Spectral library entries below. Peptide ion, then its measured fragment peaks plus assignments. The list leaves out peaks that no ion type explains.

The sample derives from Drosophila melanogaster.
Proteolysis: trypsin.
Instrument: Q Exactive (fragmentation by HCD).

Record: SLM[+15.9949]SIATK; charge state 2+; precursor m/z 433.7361
173.128(100.0) (a2),
602.350(29.6) (y6-CH4SO),
666.348(27.1) (y6),
201.123(16.2) (b2),
519.313(16.1) (y5),
319.197(15.5) (y3),
129.102(11.3) (y1-H2O),
248.161(10.6) (y2),
348.158(9.7) (b3),
147.113(9.2) (y1),
130.086(5.2) (y1-NH3),
235.074(3.7) (int M[+15.9949]S),
648.341(3.7) (y6-H2O),
284.160(3.4) (b3-CH4SO),
390.220(3.3) (y7^2),
358.222(3.0) (y7-CH4SO^2),
330.146(3.0) (b3-H2O),
501.301(2.4) (y5-H2O),
230.150(2.2) (y2-H2O),
301.188(2.1) (y3-H2O),
272.160(2.0) (int SIA),
419.197(1.9) (int M[+15.9949]SIA),
401.738(1.7) (precursor-CH4SO^2),
261.127(1.5) (int LM[+15.9949]),
779.433(1.3) (y7),
207.081(1.3) (int M[+15.9949]S-CO),
373.206(1.1) (int SIAT),
417.179(1.1) (b4-H2O),
254.150(1.1) (int SIA-H2O)
P(correct): 0.99

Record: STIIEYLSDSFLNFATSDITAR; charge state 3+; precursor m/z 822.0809
120.081(100.0) (Imm-F),
834.430(96.9) (y8),
763.393(96.8) (y7),
284.160(64.2) (b3-H2O),
1095.542(54.7) (y10),
136.076(49.7) (Imm-Y),
460.288(47.4) (y4),
662.346(46.2) (y6),
981.498(42.1) (y9),
302.171(33.5) (b3),
175.119(25.8) (y1),
575.315(24.6) (y5),
243.134(18.9) (int IE),
347.203(18.2) (y3),
406.197(16.7) (int IEY),
189.087(16.7) (b2),
1208.624(16.3) (y11),
415.254(15.5) (b4),
1078.521(14.1) (y10-NH3),
544.300(12.1) (b5),
171.076(11.9) (b2-H2O),
330.178(11.9) (y3-NH3),
234.123(11.7) (int NF-CO),
246.156(11.2) (y2),
689.349(11.0) (b6-H2O),
293.112(10.4) (int EY),
199.180(9.9) (int II-CO),
249.159(9.5) (int YL-CO),
228.134(9.2) (int LN),
227.175(9.2) (int II),
215.139(8.7) (int TI),
262.119(8.7) (int NF),
272.087(8.4) (int SDS-H2O),
265.118(8.2) (int EY-CO),
707.362(8.0) (b6),
161.092(7.9) (a2),
526.284(7.6) (b5-H2O),
820.447(6.7) (b7),
519.281(6.6) (int IIEY),
375.202(6.6) (int FLN),
1077.530(6.3) (y10-H2O),
290.097(6.3) (int SDS),
1191.600(6.0) (y11-NH3),
1091.528(5.7) (b10-H2O),
802.436(5.7) (b7-H2O),
277.154(5.6) (int YL)
P(correct): 0.99

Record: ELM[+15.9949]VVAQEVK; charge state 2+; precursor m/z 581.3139
372.159(100.0) (b3-H2O),
129.102(61.9) (y1-H2O),
673.388(50.5) (y6),
574.320(46.4) (y5),
147.113(37.1) (y1),
215.139(36.6) (a2),
772.459(30.9) (y7),
130.086(28.1) (y1-NH3),
246.181(21.4) (y2),
101.071(17.5) (Imm-Q),
102.055(15.5) (a1),
329.146(14.8) (int AQE),
471.225(10.6) (b4-H2O),
390.169(10.1) (b3),
357.214(9.5) (y3-H2O),
919.491(9.2) (y8),
375.226(9.0) (y3),
855.494(8.1) (y8-CH4SO),
243.133(7.9) (b2),
486.255(7.8) (y4-NH3),
503.284(7.8) (y4)
P(correct): 0.99

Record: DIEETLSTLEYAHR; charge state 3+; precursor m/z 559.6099
201.123(100.0) (a2),
976.485(26.5) (y8),
215.139(17.4) (int TL),
675.321(16.6) (y5),
243.133(16.5) (int IE),
175.119(16.3) (y1),
187.144(15.9) (int TL-CO),
546.277(14.8) (y4),
229.119(12.3) (b2),
342.129(12.0) (int EET-H2O),
788.405(11.8) (y6),
136.076(9.7) (Imm-Y),
259.092(7.2) (int EE),
213.087(7.0) (int ET-H2O),
110.072(6.7) (Imm-H),
312.178(6.5) (y2),
102.055(6.2) (Imm-E),
383.215(5.8) (y3),
1089.569(5.8) (y9),
231.097(5.7) (int ET),
488.744(5.5) (y8^2),
241.082(4.9) (int EE-H2O),
360.140(4.6) (int EET),
1190.606(3.7) (y10),
197.128(3.6) (int TL-H2O)
P(correct): 0.99